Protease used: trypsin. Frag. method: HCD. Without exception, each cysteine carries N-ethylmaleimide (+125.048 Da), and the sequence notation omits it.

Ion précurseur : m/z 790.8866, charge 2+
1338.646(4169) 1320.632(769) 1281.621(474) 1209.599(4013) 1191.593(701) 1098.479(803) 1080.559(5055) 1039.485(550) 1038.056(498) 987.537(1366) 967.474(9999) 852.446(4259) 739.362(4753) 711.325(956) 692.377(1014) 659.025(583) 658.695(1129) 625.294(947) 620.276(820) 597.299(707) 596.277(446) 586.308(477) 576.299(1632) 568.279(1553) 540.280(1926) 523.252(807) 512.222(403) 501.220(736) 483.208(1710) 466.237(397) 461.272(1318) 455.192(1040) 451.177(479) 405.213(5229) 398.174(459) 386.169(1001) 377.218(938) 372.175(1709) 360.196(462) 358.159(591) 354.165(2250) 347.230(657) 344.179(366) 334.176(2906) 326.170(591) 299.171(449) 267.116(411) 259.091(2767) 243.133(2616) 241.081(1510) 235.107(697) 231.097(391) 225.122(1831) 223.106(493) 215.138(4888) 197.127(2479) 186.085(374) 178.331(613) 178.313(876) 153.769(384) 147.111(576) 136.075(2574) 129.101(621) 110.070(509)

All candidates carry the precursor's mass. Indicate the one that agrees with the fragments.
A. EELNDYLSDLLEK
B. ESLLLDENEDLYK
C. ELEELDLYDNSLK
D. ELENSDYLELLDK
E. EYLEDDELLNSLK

The answer is C. b and y ions matched in the spectrum: 4 for A, 1 for B, 13 for C, 5 for D and 3 for E.

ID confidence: 99%
Peaks accounted for: 129.101: y1-H2O, 136.075: immonium Y, 147.111: y1, 215.138: a2, 225.122: b2-H2O, 231.097: internal-EE-CO, 241.081: internal-EE-H2O, 243.133: b2, 259.091: internal-EE, 344.179: a3, 347.230: y3, 354.165: b3-H2O, 358.159: internal-ELD, 372.175: b3, 461.272: y4, 483.208: b4-H2O, 501.220: b4, 576.299: y5, 711.325: b6-H2O, 739.362: y6, 852.446: y7, 967.474: y8, 1080.559: y9, 1191.593: y10-H2O, 1209.599: y10, 1320.632: y11-H2O, 1338.646: y11